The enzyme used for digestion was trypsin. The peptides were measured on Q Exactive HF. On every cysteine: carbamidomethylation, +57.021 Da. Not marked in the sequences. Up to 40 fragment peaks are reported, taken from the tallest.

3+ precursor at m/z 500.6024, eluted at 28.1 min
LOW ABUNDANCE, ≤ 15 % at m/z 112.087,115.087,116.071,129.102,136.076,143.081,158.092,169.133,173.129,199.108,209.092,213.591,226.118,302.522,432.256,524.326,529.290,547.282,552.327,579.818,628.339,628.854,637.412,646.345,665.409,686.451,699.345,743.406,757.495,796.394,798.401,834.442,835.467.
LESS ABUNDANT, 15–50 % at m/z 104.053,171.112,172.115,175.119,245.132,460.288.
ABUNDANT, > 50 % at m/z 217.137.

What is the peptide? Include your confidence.
MLPTGTRPADATLR - 0.90

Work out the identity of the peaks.
- imm(M), 104.053
- imm(R-17), 112.087
- y1-17, 158.092
- internal PT-28, 171.112
- y1, 175.119
- internal PT, 199.108
- a2, 217.137
- b2, 245.132
- y4, 460.288
- y10^2, 529.290
- b11-18^2, 547.282
- y11^2, 579.818
- y12^2, 628.339
- y6, 646.345
- y7, 743.406

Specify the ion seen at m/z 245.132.
What appears at m/z 245.132 is b2, namely the first 2 residues (ML), charge 1+.

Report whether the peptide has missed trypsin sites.
It has none.

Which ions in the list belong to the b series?
b2.